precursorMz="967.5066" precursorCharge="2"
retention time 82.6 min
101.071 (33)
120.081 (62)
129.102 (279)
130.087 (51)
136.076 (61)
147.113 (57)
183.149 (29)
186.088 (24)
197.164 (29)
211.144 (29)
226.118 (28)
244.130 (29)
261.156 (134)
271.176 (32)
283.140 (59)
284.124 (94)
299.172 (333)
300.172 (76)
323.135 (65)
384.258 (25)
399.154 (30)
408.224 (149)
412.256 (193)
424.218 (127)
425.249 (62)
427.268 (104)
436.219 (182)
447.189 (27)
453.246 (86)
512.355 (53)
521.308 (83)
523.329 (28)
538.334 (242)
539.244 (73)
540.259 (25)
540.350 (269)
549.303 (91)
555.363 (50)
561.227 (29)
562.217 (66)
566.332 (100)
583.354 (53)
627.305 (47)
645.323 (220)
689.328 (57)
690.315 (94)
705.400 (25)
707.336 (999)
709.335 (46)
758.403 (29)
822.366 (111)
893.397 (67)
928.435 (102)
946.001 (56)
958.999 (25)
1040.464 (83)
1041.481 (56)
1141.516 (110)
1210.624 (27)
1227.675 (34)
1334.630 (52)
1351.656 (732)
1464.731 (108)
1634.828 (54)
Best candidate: [Carbamyl]-KQGLLPLTFADPADYNK
Conf.: high
Modifications: carbamylation on the N-terminus; Elemental formula: C88H136N22O27; Calculated mass: 1932.9945 Da; Explained intensity: 73%; Bond coverage: 12 of 16; Source protein: Aconitate hydratase, mitochondrial (ACO2, Q99798); Location: 701-717; Order not shown by the fragments: K1-Q2, G3-L4, P6-L7, P12-A13
Marked peaks: y6 = 707.336, y12 = 1351.656, internal-QGL = 299.172, y1-H2O = 129.102, internal-PLTFAD = 645.323, internal-QGLL = 412.256, y2 = 261.156, y3 = 424.218, y7 = 822.366, y10 = 1141.516, y13 = 1464.731, b5-NH3 = 566.332, internal-ADP = 284.124, y6-NH3 = 690.315, b4-NH3 = 453.246, y9 = 1040.464, b9²⁺ = 521.308, b2 = 300.172, y4 = 539.244, y8 = 893.397, imm. F = 120.081, imm. Y = 136.076, b2-NH3 = 283.140, y6-H2O = 689.328, y1 = 147.113, y15 = 1634.828, b5 = 583.354, y12-NH3 = 1334.630, y1-NH3 = 130.087, a5 = 555.363, b11 = 1227.675, imm. Q = 101.071, internal-DPAD = 399.154, y2-NH3 = 244.130, internal-PADYN = 561.227, internal-LP-CO = 183.149, internal-LP = 211.144, internal-PADY = 447.189, parent-NH3²⁺ = 958.999, internal-QG = 186.088

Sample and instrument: The sample derives from Homo sapiens. Conditions of this sample: material: liver tissue; method: LC-MS/MS, Q Exactive HF. Peptides were generated by digestion with trypsin. Fragmentation was carried out by HCD.